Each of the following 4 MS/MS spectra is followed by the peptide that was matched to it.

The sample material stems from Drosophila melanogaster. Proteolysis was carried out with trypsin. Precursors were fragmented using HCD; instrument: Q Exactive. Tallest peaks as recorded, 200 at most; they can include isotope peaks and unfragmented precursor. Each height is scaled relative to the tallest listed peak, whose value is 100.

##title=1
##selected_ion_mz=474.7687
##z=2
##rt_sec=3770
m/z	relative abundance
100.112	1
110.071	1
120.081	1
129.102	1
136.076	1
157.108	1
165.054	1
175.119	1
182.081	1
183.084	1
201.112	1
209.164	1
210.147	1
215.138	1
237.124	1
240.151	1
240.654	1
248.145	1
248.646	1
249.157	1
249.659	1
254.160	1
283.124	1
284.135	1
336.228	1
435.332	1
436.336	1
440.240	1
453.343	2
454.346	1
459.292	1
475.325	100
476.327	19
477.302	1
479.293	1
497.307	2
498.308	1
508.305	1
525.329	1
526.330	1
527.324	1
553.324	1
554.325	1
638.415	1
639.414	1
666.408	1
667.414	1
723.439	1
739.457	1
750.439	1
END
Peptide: RPWIITY
Est. probability: 98%
PTMs: none | Calculated monoisotopic mass: 947.5229 Da | Stretches of unproven order: R1-P2
Explained peaks:
136.076 → imm Y
182.081 → y1
183.084 → y1 M+1
254.160 → b2
440.240 → b3
525.329 → a4
526.330 → a4 M+1
553.324 → b4
554.325 → b4 M+1
638.415 → a5
639.414 → a5 M+1
666.408 → b5
667.414 → b5 M+1

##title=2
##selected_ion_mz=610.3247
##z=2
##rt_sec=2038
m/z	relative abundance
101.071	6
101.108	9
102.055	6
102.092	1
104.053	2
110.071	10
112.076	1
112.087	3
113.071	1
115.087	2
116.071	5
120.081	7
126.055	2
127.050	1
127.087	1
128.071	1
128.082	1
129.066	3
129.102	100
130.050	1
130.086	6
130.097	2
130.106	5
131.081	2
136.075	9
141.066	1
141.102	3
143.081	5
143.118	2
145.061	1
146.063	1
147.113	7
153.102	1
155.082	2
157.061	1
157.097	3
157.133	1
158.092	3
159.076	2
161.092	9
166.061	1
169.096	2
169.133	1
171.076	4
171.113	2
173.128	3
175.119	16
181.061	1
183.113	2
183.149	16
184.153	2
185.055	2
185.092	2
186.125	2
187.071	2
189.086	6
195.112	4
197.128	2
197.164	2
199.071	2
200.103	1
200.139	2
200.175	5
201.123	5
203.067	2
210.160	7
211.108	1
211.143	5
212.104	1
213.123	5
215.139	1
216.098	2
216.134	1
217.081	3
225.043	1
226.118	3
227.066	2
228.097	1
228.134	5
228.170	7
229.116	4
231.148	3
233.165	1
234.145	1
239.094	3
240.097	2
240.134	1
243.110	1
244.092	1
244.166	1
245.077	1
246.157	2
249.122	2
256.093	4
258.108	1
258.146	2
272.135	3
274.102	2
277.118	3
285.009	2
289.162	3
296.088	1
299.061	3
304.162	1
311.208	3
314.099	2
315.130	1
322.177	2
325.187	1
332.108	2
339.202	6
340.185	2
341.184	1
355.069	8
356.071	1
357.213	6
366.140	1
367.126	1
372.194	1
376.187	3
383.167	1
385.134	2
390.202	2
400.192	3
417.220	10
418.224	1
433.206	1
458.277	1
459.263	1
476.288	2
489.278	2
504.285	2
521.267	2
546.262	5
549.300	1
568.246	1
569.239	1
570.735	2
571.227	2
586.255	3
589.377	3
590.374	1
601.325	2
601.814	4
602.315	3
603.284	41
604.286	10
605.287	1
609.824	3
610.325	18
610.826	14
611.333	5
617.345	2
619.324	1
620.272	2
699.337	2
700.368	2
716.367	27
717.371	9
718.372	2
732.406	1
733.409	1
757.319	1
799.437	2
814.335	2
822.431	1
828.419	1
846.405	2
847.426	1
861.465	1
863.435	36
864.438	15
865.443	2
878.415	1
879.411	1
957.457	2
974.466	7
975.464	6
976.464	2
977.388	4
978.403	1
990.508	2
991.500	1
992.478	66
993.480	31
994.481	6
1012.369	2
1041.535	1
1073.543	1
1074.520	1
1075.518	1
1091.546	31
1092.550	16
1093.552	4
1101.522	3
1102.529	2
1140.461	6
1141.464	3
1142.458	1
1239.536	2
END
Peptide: KVEFLGEQNR
Est. probability: 99%
PTMs: none | Calculated monoisotopic mass: 1218.6357 Da | Stretches of unproven order: none
Explained peaks:
101.071 → imm Q
101.108 → a1
102.055 → imm E
112.087 → imm R-17
120.081 → imm F
143.118 → int LG-28
158.092 → y1-17
159.076 → int GE-28
171.113 → int LG
175.119 → y1
187.071 → int GE
200.175 → a2
201.123 → int VE-28
210.160 → b2-18
211.108 → int VE-18
211.143 → b2-17
228.170 → b2
229.116 → int VE
240.097 → int EQ-18
243.110 → int QN
249.122 → int EF-28
258.108 → int EQ
272.135 → y2-17
277.118 → int EF
289.162 → y2
315.130 → int GEQ
339.202 → b3-18
340.185 → b3-17
357.213 → b3
372.194 → int EFL-18
376.187 → int VEF
390.202 → int EFL
400.192 → y3-17
417.220 → y3
418.224 → y3 M+1
476.288 → a4
504.285 → b4
546.262 → y4
586.255 → y5-17
601.814 → precursor-17(2+)
602.315 → precursor-17(2+) M+1
603.284 → y5
604.286 → y5 M+1
605.287 → y5 M+2
610.325 → precursor(2+)
610.826 → precursor(2+) M+1
611.333 → precursor(2+) M+2
699.337 → y6-17
716.367 → y6
717.371 → y6 M+1
718.372 → y6 M+2
846.405 → y7-17
863.435 → y7
864.438 → y7 M+1
865.443 → y7 M+2
974.466 → y8-18
975.464 → y8-18 M+1
976.464 → y8-18 M+2
992.478 → y8
993.480 → y8 M+1
994.481 → y8 M+2
1073.543 → y9-18
1074.520 → y9-17
1075.518 → y9-17 M+1
1091.546 → y9
1092.550 → y9 M+1
1093.552 → y9 M+2

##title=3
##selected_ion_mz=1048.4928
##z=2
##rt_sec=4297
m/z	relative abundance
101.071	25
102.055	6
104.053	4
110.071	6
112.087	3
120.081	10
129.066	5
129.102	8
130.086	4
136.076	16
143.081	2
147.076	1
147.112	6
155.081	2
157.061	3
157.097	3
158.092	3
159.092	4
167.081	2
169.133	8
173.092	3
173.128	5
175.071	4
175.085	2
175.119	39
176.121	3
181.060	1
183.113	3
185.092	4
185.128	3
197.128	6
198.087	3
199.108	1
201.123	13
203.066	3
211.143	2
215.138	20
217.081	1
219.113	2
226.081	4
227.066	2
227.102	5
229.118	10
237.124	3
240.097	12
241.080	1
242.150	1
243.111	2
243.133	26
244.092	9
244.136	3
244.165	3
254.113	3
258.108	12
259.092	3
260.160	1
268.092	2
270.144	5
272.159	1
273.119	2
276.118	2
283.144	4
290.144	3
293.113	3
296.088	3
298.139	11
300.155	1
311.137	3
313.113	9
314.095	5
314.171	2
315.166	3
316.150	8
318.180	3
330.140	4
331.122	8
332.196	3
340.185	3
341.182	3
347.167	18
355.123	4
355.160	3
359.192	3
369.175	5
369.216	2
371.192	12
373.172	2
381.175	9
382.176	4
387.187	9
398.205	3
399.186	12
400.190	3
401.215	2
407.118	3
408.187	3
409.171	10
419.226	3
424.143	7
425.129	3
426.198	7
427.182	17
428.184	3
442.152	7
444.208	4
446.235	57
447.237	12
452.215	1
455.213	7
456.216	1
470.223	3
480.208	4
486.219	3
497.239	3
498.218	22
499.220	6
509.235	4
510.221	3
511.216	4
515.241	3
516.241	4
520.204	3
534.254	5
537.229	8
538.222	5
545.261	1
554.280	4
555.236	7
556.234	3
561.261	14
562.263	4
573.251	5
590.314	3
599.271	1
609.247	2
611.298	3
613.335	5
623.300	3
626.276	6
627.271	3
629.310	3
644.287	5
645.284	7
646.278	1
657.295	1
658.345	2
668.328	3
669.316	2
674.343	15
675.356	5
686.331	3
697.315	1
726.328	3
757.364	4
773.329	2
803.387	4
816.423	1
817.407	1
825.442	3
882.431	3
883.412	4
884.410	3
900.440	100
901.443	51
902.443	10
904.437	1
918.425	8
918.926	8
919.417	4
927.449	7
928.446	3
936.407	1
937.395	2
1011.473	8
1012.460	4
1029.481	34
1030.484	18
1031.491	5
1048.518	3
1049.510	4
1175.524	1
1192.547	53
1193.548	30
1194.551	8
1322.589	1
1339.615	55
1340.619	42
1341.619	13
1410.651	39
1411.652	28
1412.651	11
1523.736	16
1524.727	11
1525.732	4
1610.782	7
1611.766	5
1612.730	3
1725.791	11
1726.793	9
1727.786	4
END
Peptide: IEQN(+0.98)SLAFYEPELDVGDR
Est. probability: 99%
PTMs: deamidation on N4 | Calculated monoisotopic mass: 2094.9746 Da | Stretches of unproven order: I1-E2
Explained peaks:
101.071 → imm Q
102.055 → imm E
112.087 → imm R-17
120.081 → imm F
129.102 → int VG-28
136.076 → imm Y
157.097 → int VG
158.092 → y1-17
173.128 → int SL-28
175.071 → int N(+0.98)S-28
175.119 → y1
176.121 → y1 M+1
183.113 → int SL-18
185.128 → int LA
199.108 → int EP-28
201.123 → int SL
203.066 → int N(+0.98)S
215.138 → a2
219.113 → int AF
227.102 → int EP
229.118 → int LD
240.097 → int EQ-18
243.133 → b2
244.092 → int QN(+0.98)
244.136 → b2 M+1
258.108 → int EQ
272.159 → int SLA
273.119 → y2-17
283.144 → int FY-28
290.144 → y2
293.113 → int YE
298.139 → int N(+0.98)SL-18
311.137 → int FY
313.113 → int QN(+0.98)S-18
316.150 → int N(+0.98)SL
330.140 → y3-17
331.122 → int QN(+0.98)S
332.196 → int LAF
340.185 → int PEL
347.167 → y3
371.192 → b3
382.176 → int AFY
387.187 → int N(+0.98)SLA
419.226 → int SLAF
444.208 → int QN(+0.98)SL
446.235 → y4
447.237 → y4 M+1
455.213 → int PELD
456.216 → int PELD M+1
486.219 → b4
511.216 → int AFYE
515.241 → y9(2+)
554.280 → int PELDV
555.236 → b5-18
561.261 → y5
562.263 → y5 M+1
573.251 → b5
611.298 → int PELDVG
668.328 → b6-18
674.343 → y6
686.331 → b6
697.315 → y12-17(2+)
757.364 → b7
803.387 → y7
882.431 → y8-18
883.412 → y8-17
884.410 → y8-17 M+1
900.440 → y8
901.443 → y8 M+1
902.443 → y8 M+2
904.437 → b8
918.425 → y16-18(2+)
918.926 → y16-18(2+) M+1
1011.473 → y9-18
1012.460 → y9-17
1029.481 → y9
1030.484 → y9 M+1
1031.491 → y9 M+2
1175.524 → y10-17
1192.547 → y10
1193.548 → y10 M+1
1194.551 → y10 M+2
1322.589 → y11-17
1339.615 → y11
1340.619 → y11 M+1
1341.619 → y11 M+2
1410.651 → y12
1411.652 → y12 M+1
1412.651 → y12 M+2
1523.736 → y13
1524.727 → y13 M+1
1525.732 → y13 M+2
1725.791 → y15
1726.793 → y15 M+1
1727.786 → y15 M+2

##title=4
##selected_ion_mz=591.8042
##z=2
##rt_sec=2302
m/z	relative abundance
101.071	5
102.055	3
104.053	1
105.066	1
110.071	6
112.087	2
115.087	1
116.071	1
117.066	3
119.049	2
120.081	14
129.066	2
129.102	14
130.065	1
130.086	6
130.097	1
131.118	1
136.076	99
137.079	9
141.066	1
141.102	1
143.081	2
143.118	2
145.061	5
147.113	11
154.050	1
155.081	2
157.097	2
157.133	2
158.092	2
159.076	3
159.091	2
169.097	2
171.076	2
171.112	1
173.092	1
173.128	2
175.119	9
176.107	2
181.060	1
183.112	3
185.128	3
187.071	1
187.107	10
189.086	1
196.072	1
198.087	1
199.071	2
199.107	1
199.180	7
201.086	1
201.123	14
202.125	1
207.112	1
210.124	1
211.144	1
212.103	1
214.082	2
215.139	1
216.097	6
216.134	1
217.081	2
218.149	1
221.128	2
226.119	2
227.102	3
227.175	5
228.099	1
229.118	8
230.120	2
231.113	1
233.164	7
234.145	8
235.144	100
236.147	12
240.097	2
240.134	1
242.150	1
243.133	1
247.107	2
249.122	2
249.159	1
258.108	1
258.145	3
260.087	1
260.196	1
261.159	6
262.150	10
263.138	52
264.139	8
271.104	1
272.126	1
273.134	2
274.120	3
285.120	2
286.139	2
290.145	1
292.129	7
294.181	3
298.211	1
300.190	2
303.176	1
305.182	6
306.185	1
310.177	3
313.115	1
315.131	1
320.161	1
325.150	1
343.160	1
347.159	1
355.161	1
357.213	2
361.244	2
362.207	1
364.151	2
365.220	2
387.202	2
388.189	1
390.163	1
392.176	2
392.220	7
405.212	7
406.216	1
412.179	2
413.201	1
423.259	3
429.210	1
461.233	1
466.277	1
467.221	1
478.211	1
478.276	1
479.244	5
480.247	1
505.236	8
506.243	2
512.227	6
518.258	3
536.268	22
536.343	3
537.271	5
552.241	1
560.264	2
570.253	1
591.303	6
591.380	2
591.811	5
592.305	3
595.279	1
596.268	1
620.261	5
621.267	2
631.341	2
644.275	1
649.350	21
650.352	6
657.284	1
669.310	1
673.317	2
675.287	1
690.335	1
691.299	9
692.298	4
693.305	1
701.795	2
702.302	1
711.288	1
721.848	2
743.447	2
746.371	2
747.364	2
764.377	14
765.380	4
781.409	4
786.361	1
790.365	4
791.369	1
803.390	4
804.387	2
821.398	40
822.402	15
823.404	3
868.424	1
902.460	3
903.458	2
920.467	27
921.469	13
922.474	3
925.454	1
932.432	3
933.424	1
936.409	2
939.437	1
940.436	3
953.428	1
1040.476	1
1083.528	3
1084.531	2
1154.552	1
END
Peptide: VYVGN(+0.98)LGSSASK
Est. probability: 99%
PTMs: deamidation on N5 | Calculated monoisotopic mass: 1181.5928 Da | Stretches of unproven order: none
Explained peaks:
117.066 → int GS-28
129.102 → y1-18
130.086 → y1-17
136.076 → imm Y
137.079 → imm Y M+1
141.066 → int SA-18
143.118 → int LG-28
145.061 → int GS
147.113 → y1
157.097 → int VG
159.076 → int SA
171.112 → int LG
201.123 → int N(+0.98)L-28
202.125 → int N(+0.98)L-28 M+1
216.134 → y2-18
229.118 → int N(+0.98)L
230.120 → int N(+0.98)L M+1
234.145 → y2
235.144 → a2
236.147 → a2 M+1
240.134 → int LGS-18
258.145 → int LGS
263.138 → b2
264.139 → b2 M+1
286.139 → int GN(+0.98)L
305.182 → y3
306.185 → y3 M+1
320.161 → int YVG
343.160 → int GN(+0.98)LG
362.207 → b3
461.233 → y5-18
479.244 → y5
480.247 → y5 M+1
518.258 → y6-18
536.268 → y6
537.271 → y6 M+1
631.341 → y7-18
649.350 → y7
650.352 → y7 M+1
746.371 → y8-18
764.377 → y8
765.380 → y8 M+1
803.390 → y9-18
804.387 → y9-18 M+1
821.398 → y9
822.402 → y9 M+1
823.404 → y9 M+2
902.460 → y10-18
903.458 → y10-18 M+1
920.467 → y10
921.469 → y10 M+1
922.474 → y10 M+2
932.432 → b10-17
1083.528 → y11
1084.531 → y11 M+1